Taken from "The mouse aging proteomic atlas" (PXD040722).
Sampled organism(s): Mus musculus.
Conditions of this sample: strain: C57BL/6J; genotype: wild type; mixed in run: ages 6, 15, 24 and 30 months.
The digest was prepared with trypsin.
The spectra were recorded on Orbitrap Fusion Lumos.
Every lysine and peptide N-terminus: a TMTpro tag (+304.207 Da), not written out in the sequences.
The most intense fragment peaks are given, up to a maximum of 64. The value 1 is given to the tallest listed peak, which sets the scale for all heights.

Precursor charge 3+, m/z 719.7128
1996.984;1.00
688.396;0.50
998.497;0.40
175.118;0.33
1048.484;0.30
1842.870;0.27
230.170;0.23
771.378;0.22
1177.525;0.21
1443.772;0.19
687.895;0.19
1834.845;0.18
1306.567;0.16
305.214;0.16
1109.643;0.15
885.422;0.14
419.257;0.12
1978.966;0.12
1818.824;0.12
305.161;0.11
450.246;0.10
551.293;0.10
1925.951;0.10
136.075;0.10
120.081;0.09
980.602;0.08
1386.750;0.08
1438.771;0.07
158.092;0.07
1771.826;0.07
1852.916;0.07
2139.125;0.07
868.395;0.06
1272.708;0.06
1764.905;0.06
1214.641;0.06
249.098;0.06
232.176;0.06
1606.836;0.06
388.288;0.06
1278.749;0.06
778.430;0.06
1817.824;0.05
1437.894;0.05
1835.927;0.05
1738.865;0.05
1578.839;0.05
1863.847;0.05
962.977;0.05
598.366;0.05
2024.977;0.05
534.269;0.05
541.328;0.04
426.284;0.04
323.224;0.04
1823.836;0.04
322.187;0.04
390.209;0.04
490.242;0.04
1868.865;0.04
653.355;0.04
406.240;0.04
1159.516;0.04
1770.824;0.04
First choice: NKEEYNGYTGAFR
Chance of being right: 99%
Next best: nothing close
PTMs: only the fixed ones; Elemental formula: C84[13C]14H147N21[15N]4O29; Matched intensity: 43%; Bonds covered: 12 of 12; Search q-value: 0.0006
Annotated peaks: y1 175.118 | y2 322.187 | y4 450.246 | y5 551.293 | y7 771.378 | y8 885.422 | y9 1048.484 | y10 1177.525 | y11 1306.567 | y12 1738.865 | b1 419.257 | b2^2 426.284 | b3 980.602 | b4 1109.643 | b5 1272.708 | b6 1386.750 | b7 1443.772 | b8 1606.836 | b10 1764.905 | b11 1835.927 | y1-NH3 158.092 | y2-NH3 305.161 | y5-NH3 534.269 | y8-NH3 868.395 | y10-H2O 1159.516 | a8 1578.839 | immonium F 120.081 | immonium Y 136.075 | whole tag 305.214